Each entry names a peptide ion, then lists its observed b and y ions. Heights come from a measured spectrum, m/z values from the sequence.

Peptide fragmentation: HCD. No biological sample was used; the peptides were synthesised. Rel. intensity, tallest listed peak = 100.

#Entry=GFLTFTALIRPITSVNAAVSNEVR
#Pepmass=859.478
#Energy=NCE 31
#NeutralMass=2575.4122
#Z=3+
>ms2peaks
[175.12, 11] "y(1)"
[205.10, 31] "b(2)"
[274.19, 11] "y(2)"
[318.18, 26] "b(3)"
[419.23, 21] "b(4)"
[517.27, 6] "y(4)"
[566.30, 3] "b(5)"
[604.30, 30] "y(5)"
[703.37, 30] "y(6)"
[728.89, 6] "y(14) 2+"
[774.41, 29] "y(7)"
[806.94, 29] "y(15) 2+"
[845.45, 14] "y(8)"
[851.47, 4] "b(8)"
[863.48, 38] "y(16) 2+"
[902.01, 4] "b(17) 2+"
[920.03, 46] "y(17) 2+"
[955.54, 53] "y(18) 2+"
[959.49, 30] "y(9)"
[1006.07, 100] "y(19) 2+"
[1058.56, 5] "y(10)"
[1079.60, 60] "y(20) 2+"
[1120.65, 13] "b(10)"
[1130.13, 66] "y(21) 2+"
[1145.59, 4] "y(11)"
[1186.67, 13] "y(22) 2+"
[1246.64, 4] "y(12)"
[1456.78, 10] "y(14)"

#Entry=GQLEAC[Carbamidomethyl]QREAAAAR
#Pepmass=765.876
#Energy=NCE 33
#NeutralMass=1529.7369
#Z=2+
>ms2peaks
[175.12, 82] "y(1)"
[186.09, 89] "b(2)"
[246.16, 11] "y(2)"
[299.17, 30] "b(3)"
[317.19, 14] "y(3)"
[388.23, 14] "y(4)"
[428.21, 11] "b(4)"
[436.74, 5] "y(8) 2+"
[459.27, 45] "y(5)"
[499.25, 5] "b(5)"
[516.75, 6] "y(9) 2+"
[552.27, 100] "y(10) 2+"
[572.26, 3] "b(10) 2+"
[588.31, 23] "y(6)"
[607.78, 4] "b(11) 2+"
[616.79, 9] "y(11) 2+"
[643.30, 5] "b(12) 2+"
[659.28, 4] "b(6)"
[673.34, 15] "y(12) 2+"
[737.36, 7] "y(13) 2+"
[787.34, 6] "b(7)"
[943.44, 13] "b(8)"
[1072.48, 26] "b(9)"
[1143.52, 7] "b(10)"
[1214.56, 14] "b(11)"
[1285.60, 20] "b(12)"
[1356.63, 45] "b(13)"

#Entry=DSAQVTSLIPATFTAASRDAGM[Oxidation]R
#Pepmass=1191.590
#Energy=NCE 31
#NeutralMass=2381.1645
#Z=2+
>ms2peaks
[175.12, 26] "y(1)"
[274.10, 6] "b(3)"
[402.16, 30] "b(4)"
[450.21, 100] "y(4)"
[501.23, 33] "b(5)"
[602.28, 12] "b(6)"
[734.35, 23] "y(14) 2+"
[802.39, 24] "b(8)"
[915.48, 26] "b(9)"
[1055.04, 8] "y(20) 2+"
[1134.08, 82] "y(22) 2+"
[1467.70, 27] "y(14)"
[1932.97, 21] "b(19)"